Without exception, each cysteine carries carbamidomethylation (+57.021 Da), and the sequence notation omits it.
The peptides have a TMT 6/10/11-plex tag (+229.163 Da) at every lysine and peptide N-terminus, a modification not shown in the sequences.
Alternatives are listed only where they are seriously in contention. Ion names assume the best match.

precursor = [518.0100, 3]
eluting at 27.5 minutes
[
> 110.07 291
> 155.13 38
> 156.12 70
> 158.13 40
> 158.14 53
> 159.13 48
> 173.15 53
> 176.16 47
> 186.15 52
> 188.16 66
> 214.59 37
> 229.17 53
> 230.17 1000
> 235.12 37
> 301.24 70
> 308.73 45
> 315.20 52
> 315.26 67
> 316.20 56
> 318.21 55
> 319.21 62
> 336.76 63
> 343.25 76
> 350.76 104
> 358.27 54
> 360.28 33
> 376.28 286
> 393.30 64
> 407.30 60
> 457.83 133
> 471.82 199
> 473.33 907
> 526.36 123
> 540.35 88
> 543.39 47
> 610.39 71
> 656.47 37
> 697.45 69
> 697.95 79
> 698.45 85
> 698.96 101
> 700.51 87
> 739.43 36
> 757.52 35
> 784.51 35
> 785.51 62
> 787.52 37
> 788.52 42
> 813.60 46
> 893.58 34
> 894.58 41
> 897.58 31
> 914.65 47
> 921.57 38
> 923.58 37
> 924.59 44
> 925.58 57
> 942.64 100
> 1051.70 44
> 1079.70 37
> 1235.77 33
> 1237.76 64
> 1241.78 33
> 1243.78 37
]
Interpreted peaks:
376.28 y1 +K
473.33 y2 +P
610.39 y3 +H
739.43 y4 +E
343.25 b1 +L
700.51 b2 +K
350.76 b2(2+)
813.60 b3 +L
407.30 b3(2+)
942.64 b4 +E
471.82 b4(2+)
1079.70 b5 +H
540.35 b5(2+)
358.27 y1-H2O
315.26 a1
914.65 a4
1051.70 a5
235.12 internal HP
110.07 imm H
230.17 tag ion
Possible identities:
1. LKLEHPK [good, 90%]
Calculated mass: 1551.0117 Da
Precursor error: -2.3 ppm
Matched intensity: 60%
Organism: Mus musculus
Measured neutral mass: 1551.008 Da

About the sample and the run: The sample under study is from Mus musculus. Sample details: material: skeletal muscle. The digest was prepared with trypsin. Measured on Q Exactive HF.